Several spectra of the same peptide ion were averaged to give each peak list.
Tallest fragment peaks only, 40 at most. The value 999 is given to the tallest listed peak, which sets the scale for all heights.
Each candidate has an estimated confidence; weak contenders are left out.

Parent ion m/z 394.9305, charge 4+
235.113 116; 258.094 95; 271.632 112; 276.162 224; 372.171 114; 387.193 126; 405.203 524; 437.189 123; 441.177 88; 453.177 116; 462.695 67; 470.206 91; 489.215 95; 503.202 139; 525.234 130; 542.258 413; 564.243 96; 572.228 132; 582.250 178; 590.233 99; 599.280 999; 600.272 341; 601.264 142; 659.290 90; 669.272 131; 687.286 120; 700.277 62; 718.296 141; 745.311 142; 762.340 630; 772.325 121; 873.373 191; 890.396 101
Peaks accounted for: 276.16 y2 +TR, 405.20 y3 +E, 542.26 y4 +H, 271.63 y4²⁺, 599.28 y5 +G, 762.34 y6 +Y, 890.40 y7 +Q, 489.22 y8²⁺ +S, 235.11 b2 +PH, 372.17 b3 +H, 687.29 b8, 387.19 y3-H2O, 745.31 y6-NH3, 873.37 y7-NH3, 437.19 y7-NH3²⁺, 582.25 b7-H2O, 669.27 b8-H2O, 659.29 a8
Leading candidate: PHHGGGGSQYGHETR
Probability correct: 99%
Modified residues: none; Formula: C65H93N25O22; Calculated monoisotopic mass: 1575.6927 Da; Bonds covered: 9 of 14

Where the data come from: Sample source (organism): Zea mays. Fragmentation technique: CID.